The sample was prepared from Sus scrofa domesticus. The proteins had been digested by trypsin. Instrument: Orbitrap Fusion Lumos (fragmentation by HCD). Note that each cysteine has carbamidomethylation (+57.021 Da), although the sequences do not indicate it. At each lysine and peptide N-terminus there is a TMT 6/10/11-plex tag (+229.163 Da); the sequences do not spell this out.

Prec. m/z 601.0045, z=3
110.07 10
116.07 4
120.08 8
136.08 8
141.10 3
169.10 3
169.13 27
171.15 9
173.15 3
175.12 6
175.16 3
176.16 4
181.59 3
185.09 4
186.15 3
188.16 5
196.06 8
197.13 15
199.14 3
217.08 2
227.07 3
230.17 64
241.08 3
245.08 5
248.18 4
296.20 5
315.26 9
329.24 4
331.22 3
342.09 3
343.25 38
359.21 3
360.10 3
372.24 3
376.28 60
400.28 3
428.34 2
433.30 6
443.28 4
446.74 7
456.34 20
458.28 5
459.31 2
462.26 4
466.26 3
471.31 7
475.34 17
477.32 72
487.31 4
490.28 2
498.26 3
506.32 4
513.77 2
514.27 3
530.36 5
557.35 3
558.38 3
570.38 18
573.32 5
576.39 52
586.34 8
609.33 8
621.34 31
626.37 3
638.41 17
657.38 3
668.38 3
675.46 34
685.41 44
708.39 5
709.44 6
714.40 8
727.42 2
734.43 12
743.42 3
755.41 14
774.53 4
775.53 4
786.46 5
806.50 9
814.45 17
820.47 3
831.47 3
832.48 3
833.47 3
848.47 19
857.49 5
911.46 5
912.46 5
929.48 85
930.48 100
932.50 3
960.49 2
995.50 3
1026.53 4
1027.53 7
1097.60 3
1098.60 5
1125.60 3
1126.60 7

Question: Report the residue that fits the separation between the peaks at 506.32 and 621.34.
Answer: Delta = 115.02; match: aspartate (D) (residue mass 115.03).

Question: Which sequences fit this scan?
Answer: LYDLNM(ox)PAYVK
Probability: 0.99

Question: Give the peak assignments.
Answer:
230.17 cleaved tag
376.28 y1
343.25 b1
621.34 b3
848.47 b5
638.41 y3
475.34 y2
734.43 b4
315.26 a1
806.50 y5
136.08 Imm-Y
709.44 y4
506.32 b2
820.47 a5
995.50 b6
Likely also present: LLNDEDPVVVTK [z=3] - b2 456.34, y2 477.32, b3 570.38, y3 576.39, y4 675.46, b4 685.41, y5 774.53, b5 814.45, b6 929.48, b7 1026.53, b8 1125.60